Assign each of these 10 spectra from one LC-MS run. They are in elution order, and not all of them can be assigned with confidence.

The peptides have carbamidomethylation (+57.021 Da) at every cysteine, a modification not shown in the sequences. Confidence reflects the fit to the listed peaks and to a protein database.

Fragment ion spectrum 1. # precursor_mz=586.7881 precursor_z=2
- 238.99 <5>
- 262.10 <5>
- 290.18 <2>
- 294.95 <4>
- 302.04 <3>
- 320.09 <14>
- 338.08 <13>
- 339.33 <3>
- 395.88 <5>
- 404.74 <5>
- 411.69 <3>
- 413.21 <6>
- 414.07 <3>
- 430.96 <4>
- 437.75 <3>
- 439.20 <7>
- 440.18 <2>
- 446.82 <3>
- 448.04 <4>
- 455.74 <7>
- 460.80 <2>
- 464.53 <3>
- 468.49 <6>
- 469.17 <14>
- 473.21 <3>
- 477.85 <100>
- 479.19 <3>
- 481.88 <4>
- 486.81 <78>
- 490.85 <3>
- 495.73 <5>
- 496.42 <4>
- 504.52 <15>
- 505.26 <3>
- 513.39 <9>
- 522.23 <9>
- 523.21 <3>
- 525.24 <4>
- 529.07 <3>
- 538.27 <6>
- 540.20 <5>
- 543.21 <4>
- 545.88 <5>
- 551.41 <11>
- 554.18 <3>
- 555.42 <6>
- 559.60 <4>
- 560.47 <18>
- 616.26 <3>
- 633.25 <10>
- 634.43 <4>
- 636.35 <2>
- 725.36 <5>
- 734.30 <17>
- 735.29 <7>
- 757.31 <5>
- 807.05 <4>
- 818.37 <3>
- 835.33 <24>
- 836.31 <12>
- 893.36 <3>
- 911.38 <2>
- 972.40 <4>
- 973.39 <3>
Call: SIHTTGKWNE
Conf.: 99%
Alternatives: none close
Elemental formula: C51H77N15O17; Calculated mass: 1171.5622 Da; Protein: Elongation factor 3 (tef3, O94489); Position in protein: 141-150; Residues whose order the peaks leave open: S1-I2, G6-K7
Matched peaks: 262.10 y2+; 448.04 y3+; 633.25 y5+; 734.30 y6+; 835.33 y7+; 972.40 y8+; 486.81 y8++; 338.08 b3+; 439.20 b4+; 540.20 b5+; 725.36 b7+; 911.38 b8+; 513.39 b9++; 616.26 y5-NH3+; 818.37 y7-NH3+; 477.85 y8-H2O++; 320.09 b3-H2O+; 522.23 b5-H2O+; 893.36 b8-H2O+; 440.18 b4+ iso1; 523.21 b5-H2O+ iso1; 634.43 y5+ iso1; 735.29 y6+ iso1; 836.31 y7+ iso1; 973.39 y8+ iso1

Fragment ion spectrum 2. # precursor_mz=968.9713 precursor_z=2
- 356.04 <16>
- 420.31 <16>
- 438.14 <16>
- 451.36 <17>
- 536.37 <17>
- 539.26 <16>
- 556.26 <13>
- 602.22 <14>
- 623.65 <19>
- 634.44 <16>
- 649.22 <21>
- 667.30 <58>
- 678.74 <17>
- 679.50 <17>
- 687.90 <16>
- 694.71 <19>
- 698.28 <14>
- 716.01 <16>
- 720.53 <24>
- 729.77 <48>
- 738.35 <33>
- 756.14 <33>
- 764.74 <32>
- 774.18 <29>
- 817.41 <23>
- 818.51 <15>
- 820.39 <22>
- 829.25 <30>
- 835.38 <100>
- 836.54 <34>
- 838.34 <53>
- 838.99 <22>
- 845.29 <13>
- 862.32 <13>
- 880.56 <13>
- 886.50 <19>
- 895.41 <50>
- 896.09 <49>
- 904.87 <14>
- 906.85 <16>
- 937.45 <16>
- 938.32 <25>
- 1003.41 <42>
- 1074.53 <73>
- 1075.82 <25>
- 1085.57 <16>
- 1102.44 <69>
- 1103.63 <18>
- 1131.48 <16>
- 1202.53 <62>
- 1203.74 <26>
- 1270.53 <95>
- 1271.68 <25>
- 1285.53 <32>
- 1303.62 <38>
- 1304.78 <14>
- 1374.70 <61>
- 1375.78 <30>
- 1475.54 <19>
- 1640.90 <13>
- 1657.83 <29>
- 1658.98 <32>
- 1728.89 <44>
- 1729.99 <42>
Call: HAAGTTKPAPAAGATATAENE
Conf.: 99%
Alternatives: none close
Elemental formula: C80H129N25O31; Calculated mass: 1935.9286 Da; Protein: Meiotically up-regulated protein C8C9.04 (SPAC8C9.04, O14273); Position in protein: 594-614; Residues whose order the peaks leave open: H1-A2, A3-T5, P8-A9, P10-A11, A18-E19
Matched peaks: 1102.44 y12+; 1270.53 y14+; 1728.89 y19+; 438.14 b5+; 539.26 b6+; 667.30 b7+; 835.38 b9+; 1003.41 b11+; 1074.53 b12+; 1131.48 b13+; 1202.53 b14+; 1303.62 b15+; 1374.70 b16+; 687.90 b16++; 738.35 b17++; 838.34 b19++; 895.41 b20++; 845.29 y9-H2O+; 820.39 y18-H2O++; 649.22 b7-H2O+; 817.41 b9-H2O+; 1657.83 y18+ or b19-H2O+; 818.51 b9-H2O+ iso1; 836.54 b9+ iso1; 1103.63 y12+ iso1; 1271.68 y14+ iso1; 1304.78 b15+ iso1; 1375.78 b16+ iso1; 1729.99 y19+ iso1

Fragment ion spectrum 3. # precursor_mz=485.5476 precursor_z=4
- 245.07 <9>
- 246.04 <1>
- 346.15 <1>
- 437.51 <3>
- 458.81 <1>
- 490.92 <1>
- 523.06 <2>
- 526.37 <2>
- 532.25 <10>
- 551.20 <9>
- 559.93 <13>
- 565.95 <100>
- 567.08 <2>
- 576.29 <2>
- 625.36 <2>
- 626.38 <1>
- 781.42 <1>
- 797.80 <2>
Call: ALQKKAKVIAVSRSLTPE
Conf.: 90%
Alternatives: none close
Elemental formula: C86H155N25O25; Calculated mass: 1938.1626 Da; Protein: Uncharacterized oxidoreductase C30D10.05c (SPBC30D10.05c, O14351); Position in protein: 25-42; Residues whose order the peaks leave open: A1-A10, V11-L15, P17-E18
Matched peaks: 245.07 y2+; 526.37 b10++; 797.80 b15++; 532.25 b15+++; 565.95 b16+++; 551.20 b5-H2O+; 559.93 b16-H2O+++

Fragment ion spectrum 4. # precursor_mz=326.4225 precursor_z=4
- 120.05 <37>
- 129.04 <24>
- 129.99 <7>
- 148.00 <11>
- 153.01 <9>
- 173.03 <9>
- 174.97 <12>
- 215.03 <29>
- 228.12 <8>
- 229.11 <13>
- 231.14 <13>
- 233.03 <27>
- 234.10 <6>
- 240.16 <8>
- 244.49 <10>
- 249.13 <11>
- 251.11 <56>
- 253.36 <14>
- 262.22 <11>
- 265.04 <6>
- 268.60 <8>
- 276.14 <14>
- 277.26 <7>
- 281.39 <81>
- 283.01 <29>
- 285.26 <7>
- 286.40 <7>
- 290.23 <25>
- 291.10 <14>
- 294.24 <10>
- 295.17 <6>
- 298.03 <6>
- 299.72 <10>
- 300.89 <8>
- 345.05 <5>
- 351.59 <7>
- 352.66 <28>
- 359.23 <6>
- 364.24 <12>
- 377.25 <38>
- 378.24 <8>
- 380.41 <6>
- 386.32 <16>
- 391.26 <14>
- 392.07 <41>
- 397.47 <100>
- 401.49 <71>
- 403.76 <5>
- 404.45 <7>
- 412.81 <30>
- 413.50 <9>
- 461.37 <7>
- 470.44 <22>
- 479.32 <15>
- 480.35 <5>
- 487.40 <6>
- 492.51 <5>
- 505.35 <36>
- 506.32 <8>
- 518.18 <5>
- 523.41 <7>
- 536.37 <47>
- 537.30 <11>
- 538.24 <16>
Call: LHLDGDFKKTE
Conf.: 99%
Alternatives: none close
Elemental formula: C58H91N15O19; Calculated mass: 1301.6616 Da; Protein: Probable glutamate--tRNA ligase, cytoplasmic (gus1, O13775); Position in protein: 605-615; Residues whose order the peaks leave open: D6-F7
Matched peaks: 148.00 y1+; 249.13 y2+; 377.25 y3+; 505.35 y4+; 253.36 y4++; 412.81 y7++; 470.44 y8++; 397.47 y10+++; 251.11 b2+; 364.24 b3+; 479.32 b4+; 240.16 b4++; 536.37 b5+; 268.60 b5++; 359.23 y3-H2O+; 487.40 y4-H2O+; 120.05 imm(F); 378.24 y3+ iso1; 480.35 b4+ iso1; 506.32 y4+ iso1; 537.30 b5+ iso1

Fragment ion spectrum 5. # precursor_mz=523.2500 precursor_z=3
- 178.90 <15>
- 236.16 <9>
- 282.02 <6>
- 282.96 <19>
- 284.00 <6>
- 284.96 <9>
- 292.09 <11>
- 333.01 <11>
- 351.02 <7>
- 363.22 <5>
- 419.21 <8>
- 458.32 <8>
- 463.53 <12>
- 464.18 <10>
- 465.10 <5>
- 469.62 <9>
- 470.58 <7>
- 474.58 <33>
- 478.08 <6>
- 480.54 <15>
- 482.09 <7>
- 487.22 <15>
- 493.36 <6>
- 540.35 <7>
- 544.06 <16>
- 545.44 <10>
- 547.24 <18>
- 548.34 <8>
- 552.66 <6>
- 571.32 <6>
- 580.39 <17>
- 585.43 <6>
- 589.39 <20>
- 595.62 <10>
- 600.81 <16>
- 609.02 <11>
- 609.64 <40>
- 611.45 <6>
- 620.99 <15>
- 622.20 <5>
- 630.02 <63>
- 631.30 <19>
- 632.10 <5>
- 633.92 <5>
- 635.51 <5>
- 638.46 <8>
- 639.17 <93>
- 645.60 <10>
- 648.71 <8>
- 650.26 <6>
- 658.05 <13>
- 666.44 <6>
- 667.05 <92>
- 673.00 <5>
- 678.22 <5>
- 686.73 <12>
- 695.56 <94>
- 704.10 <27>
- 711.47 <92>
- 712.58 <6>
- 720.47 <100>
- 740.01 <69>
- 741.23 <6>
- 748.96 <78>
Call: AGYVRPKNSLMDGC
Conf.: 99%
Alternatives: none close
Elemental formula: C65H106N20O21S2; Calculated mass: 1566.7283 Da; Protein: Uncharacterized beta-glucan synthesis-associated protein C17G6.11c (SPAC17G6.11c, O13789); Position in protein: 623-636; Residues whose order the peaks leave open: P6-S9
Matched peaks: 178.90 y1+; 236.16 y2+; 351.02 y3+; 482.09 y4+; 589.39 y10++; 639.17 y11++; 720.47 y12++; 748.96 y13++; 292.09 b3+; 547.24 b5+; 487.22 b9++; 544.06 b10++; 609.64 b11++; 667.05 b12++; 695.56 b13++; 658.05 b12-H2O++; 464.18 y4-H2O+ or b13+++; 548.34 b5+ iso1

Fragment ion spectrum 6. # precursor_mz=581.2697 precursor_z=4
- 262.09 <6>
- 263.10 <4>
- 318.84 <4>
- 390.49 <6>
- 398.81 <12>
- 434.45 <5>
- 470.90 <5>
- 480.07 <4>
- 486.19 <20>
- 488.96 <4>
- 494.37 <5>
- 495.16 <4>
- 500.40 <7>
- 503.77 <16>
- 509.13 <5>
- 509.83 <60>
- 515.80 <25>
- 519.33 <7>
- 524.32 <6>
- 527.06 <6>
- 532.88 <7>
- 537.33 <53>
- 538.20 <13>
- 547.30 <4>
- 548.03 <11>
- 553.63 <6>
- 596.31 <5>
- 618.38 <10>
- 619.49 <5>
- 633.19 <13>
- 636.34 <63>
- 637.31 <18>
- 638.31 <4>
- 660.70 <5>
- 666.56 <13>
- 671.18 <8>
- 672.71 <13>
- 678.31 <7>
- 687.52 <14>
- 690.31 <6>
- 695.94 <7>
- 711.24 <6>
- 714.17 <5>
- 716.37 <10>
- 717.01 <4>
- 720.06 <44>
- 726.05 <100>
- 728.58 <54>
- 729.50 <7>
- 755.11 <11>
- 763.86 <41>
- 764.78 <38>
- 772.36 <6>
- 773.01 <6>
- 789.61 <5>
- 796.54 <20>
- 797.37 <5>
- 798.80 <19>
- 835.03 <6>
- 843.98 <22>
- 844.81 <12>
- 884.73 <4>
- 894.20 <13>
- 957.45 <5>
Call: FDNFAKGTKSMLDACVKTCE
Conf.: 99%
Alternatives: none close
Elemental formula: C98H156N26O33S3; Calculated mass: 2321.0490 Da; Protein: Phosphoglycerate kinase (pgk1, O60101); Position in protein: 342-361; Residues whose order the peaks leave open: F1-D2, N3-F4, A5-L12, K17-T18, C19-E20
Matched peaks: 537.33 y4+; 636.34 y5+; 796.54 y6+; 398.81 y6++; 687.52 y18+++; 524.32 b4+; 671.18 b12++; 728.58 b13++; 486.19 b13+++; 763.86 b14++; 509.83 b14+++; 843.98 b15++; 672.71 b18+++; 519.33 y4-H2O+; 618.38 y5-H2O+; 755.11 b14-H2O++; 726.05 y19+++ or b19+++; 538.20 y4+ iso1; 619.49 y5-H2O+ iso1; 637.31 y5+ iso1; 797.37 y6+ iso1

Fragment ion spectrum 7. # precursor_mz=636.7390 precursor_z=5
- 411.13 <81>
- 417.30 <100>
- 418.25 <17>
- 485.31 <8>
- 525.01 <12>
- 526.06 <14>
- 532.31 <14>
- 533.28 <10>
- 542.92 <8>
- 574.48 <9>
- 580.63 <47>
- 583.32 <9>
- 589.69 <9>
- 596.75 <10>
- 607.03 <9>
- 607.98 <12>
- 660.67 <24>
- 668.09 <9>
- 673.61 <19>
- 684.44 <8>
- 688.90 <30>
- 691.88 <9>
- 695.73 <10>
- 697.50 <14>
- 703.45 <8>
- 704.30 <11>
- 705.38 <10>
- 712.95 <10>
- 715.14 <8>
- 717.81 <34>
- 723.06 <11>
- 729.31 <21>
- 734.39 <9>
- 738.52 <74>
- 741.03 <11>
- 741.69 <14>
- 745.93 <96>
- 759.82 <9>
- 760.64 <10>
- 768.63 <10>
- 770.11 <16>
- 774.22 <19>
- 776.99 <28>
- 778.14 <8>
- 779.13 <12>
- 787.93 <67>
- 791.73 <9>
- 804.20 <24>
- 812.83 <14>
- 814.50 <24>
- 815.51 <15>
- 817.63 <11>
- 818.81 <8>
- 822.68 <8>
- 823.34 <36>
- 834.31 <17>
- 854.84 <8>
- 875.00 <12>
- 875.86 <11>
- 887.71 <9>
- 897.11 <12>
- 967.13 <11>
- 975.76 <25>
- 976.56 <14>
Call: SNLDIHKDKLDQQAVEDLRSKITDLRE
Conf.: 99%
Alternatives: none close
Elemental formula: C134H227N41O48; Calculated mass: 3178.6582 Da; Protein: Iron-sulfur cluster biogenesis chaperone, mitochondrial (ssc1, P22774); Position in protein: 591-617; Residues whose order the peaks leave open: S1-Q13, V15-D17, L18-T23, L25-E27
Matched peaks: 417.30 y3+; 532.31 y4+; 787.93 y13++; 823.34 y14++; 768.63 b13++; 804.20 b14++; 975.76 b17++; 418.25 y3+ iso1

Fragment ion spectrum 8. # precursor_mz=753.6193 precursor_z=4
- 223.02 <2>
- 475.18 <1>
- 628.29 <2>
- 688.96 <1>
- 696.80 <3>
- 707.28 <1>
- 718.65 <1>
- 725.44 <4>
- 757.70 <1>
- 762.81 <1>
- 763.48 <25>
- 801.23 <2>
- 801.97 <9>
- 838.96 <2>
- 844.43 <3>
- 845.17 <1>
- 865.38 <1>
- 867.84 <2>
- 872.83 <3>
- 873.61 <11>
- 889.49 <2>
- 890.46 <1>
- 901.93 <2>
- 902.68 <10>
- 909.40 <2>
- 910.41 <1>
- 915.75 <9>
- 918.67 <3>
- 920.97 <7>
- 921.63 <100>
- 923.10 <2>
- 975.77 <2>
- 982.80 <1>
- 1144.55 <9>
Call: SYGSSQDPPEKSFPICTLKNFPNRIE
Conf.: 99%
Alternatives: none close
Elemental formula: C133H203N35O43S; Calculated mass: 3010.4495 Da; Protein: Ubiquitin-activating enzyme E1 1 (ptr3, O94609); Position in protein: 578-603; Residues whose order the peaks leave open: Y2-S4, Q6-D7, P8-K11, S12-K19, N20-F21, P22-E26
Matched peaks: 628.29 y5+; 889.49 y7+; 918.67 y15++; 1144.55 y19++; 763.48 y19+++; 844.43 y21+++; 873.61 y22+++; 975.77 y25+++; 725.44 b7+; 223.02 a2+; 890.46 y7+ iso1

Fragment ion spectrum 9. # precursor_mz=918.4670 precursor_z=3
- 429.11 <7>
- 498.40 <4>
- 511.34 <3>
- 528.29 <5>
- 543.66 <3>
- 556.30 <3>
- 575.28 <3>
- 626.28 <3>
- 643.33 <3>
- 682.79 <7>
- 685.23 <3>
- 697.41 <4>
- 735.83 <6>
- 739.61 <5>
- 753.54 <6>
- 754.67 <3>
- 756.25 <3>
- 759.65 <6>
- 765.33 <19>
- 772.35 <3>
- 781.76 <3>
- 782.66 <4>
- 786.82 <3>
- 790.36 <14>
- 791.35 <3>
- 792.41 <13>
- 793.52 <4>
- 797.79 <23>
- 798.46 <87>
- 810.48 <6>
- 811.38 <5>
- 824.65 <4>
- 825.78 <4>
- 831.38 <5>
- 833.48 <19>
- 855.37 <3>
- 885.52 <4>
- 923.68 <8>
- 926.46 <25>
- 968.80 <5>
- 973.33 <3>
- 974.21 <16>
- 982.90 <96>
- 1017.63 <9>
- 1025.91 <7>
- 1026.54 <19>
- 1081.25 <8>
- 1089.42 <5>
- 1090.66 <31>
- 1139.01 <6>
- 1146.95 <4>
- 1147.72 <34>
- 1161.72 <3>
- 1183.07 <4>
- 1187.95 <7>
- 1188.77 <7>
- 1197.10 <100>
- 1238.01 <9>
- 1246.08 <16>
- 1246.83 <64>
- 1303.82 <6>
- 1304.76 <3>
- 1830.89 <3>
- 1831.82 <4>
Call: NNIRAKLLPSAANDDAWLSQNVVDE
Conf.: 99%
Alternatives: none close
Elemental formula: C118H189N35O41; Calculated mass: 2752.3780 Da; Protein: Actin cytoskeleton-regulatory complex protein pan1 (pan1, Q10172); Position in protein: 1146-1170; Residues whose order the peaks leave open: N1-R4, A5-K6, P9-D15
Matched peaks: 575.28 y5+; 790.36 y7+; 1089.42 y9+; 1830.89 y17+; 498.40 b4+; 697.41 b6+; 810.48 b7+; 923.68 b8+; 797.79 b15++; 926.46 b17++; 982.90 b18++; 1026.54 b19++; 765.33 b21+++; 1197.10 b22++; 798.46 b22+++; 1246.08 b23++; 1303.82 b24++; 685.23 y6-H2O+; 772.35 y7-H2O+; 885.52 y8-H2O+; 1161.72 b11-NH3+; 1081.25 b20-H2O++; 1238.01 b23-NH3++; 792.41 b7-H2O+ or b22-H2O+++; 791.35 y7+ iso1; 1831.82 y17+ iso1

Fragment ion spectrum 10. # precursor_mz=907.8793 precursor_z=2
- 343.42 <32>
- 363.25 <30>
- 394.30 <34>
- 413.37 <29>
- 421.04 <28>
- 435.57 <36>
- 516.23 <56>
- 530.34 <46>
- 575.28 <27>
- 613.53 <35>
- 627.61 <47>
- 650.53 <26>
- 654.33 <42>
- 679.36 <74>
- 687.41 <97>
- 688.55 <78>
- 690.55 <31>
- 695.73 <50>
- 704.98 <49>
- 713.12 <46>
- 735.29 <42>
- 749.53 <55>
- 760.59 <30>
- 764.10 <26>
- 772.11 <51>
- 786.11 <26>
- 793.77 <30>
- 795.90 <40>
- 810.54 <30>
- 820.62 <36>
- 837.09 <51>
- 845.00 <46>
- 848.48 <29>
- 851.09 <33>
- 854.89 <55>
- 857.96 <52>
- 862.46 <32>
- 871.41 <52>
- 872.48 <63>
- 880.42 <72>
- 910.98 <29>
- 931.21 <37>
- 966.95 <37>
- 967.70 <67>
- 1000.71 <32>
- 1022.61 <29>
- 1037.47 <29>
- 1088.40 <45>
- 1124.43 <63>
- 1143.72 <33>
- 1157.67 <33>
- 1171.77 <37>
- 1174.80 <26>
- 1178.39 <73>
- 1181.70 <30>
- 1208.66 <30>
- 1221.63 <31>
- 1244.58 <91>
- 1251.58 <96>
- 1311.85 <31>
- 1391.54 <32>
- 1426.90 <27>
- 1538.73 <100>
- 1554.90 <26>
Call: M(+15.99)MALTDDSYLSFFEE
Conf.: 80%
Alternatives: MM(+15.99)ALTDDSYLSFFEE - 10%
Matched peaks under the best match: 1251.58 y10+; 679.36 b6+; 1157.67 b10+; 1244.58 b11+; 1391.54 b12+; 1538.73 b13+

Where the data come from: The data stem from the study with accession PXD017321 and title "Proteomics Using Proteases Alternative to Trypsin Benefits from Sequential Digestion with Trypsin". Organism of origin: Schizosaccharomyces pombe OY26. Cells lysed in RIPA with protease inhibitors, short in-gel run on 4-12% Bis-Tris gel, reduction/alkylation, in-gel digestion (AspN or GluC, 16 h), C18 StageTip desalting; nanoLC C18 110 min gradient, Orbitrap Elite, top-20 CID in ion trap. Sample details: strain: oy26; material: whole cell lysate; extract: in-gel digest with GluC. Proteolytic enzyme: Glu-C. Acquired on LTQ Orbitrap Elite with CID. MS2 resolution: low (0.5 m/z tolerance).